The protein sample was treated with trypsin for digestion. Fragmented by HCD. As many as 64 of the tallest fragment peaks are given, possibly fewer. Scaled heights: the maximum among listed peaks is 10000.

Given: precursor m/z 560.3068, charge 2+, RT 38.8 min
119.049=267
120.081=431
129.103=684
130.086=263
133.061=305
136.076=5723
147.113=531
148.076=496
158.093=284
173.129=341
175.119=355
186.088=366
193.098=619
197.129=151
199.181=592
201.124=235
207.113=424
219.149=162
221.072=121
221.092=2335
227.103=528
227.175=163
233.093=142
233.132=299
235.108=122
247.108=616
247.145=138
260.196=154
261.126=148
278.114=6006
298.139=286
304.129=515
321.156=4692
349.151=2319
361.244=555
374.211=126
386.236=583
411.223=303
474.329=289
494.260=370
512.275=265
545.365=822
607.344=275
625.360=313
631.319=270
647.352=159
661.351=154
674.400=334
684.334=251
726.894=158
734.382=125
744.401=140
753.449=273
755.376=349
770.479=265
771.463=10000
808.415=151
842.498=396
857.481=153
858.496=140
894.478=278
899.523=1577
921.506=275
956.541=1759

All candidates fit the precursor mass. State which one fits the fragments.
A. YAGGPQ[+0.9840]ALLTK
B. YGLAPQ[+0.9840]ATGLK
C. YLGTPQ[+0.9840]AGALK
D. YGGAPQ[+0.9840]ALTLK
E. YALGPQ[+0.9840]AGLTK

Answer D: YGGAPQ[+0.9840]ALTLK.

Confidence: 99%
Fragment matches: y1 = 147.113; y2 = 260.196; y3 = 361.244; y4 = 474.329; y5 = 545.365; y7 = 771.463; y7(2+) = 386.236; y8 = 842.498; y9 = 899.523; y10 = 956.541; b2 = 221.092; b3 = 278.114; b4 = 349.151; y1-H2O = 129.103; y1-NH3 = 130.086; y7-H2O = 753.449; a2 = 193.098; a4 = 321.156; int GGA = 186.088; int PQ[+0.9840] = 227.103; int APQ[+0.9840] = 298.139; int PQ[+0.9840]AL = 411.223; int PQ[+0.9840]ALT = 512.275; int PQ[+0.9840]ALTL = 625.360; Y immonium = 136.076